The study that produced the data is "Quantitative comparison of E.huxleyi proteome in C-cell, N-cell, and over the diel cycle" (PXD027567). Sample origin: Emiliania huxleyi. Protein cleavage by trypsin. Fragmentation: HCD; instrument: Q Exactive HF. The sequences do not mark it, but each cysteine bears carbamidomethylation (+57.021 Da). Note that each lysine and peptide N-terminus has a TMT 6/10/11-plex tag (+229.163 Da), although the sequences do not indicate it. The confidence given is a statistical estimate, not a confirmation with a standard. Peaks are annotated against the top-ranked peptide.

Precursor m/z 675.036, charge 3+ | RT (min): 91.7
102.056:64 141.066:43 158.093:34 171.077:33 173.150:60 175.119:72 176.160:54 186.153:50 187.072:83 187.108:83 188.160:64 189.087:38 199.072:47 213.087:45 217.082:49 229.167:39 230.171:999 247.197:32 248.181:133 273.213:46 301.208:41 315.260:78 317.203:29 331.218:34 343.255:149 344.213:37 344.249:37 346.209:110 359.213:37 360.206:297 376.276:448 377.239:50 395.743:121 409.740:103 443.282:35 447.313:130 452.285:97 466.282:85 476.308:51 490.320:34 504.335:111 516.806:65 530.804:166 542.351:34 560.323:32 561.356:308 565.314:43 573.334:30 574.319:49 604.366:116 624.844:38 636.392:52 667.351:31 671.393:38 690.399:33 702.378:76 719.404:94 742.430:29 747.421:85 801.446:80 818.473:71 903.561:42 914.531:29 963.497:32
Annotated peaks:
- y1, 376.276
- y2, 447.313
- y3, 504.335
- y4, 561.356
- y5, 690.399
- y6, 747.421
- y8, 963.497
- b4, 719.404
- b4(2+), 360.206
- b5, 818.473
- b5(2+), 409.740
- b6(2+), 466.282
- b7(2+), 530.804
- b8(2+), 574.319
- b10(2+), 667.351
- b3-17, 573.334
- b4-17, 702.378
- b5-17, 801.446
- b6-17, 914.531
- b8-18(2+), 565.314
- E immonium, 102.056
- whole tag, 230.171
What it could be:
#1 RFGEVIESEGEGGAK	0.99
Modifications: only the fixed ones; Formula: C82[13C]8H145N21[15N]2O29; Calculated mass: 2022.0788 Da; Cleavages seen: 11 of 14; Neutral mass: 2022.086 Da